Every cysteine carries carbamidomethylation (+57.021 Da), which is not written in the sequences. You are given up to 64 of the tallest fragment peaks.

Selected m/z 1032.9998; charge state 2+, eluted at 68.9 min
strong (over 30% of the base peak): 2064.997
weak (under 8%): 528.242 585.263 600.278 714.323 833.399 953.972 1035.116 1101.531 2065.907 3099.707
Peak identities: {"528.242": "y4", "585.263": "y5", "1101.531": "y9", "953.972": "y17 2+", "2064.997": "parent"}
Ranking:
1) GTTGTQASFLQLFQGDHEK - 60%

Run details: The peptides come from proteins digested with trypsin. The spectra were recorded on timsTOF Pro.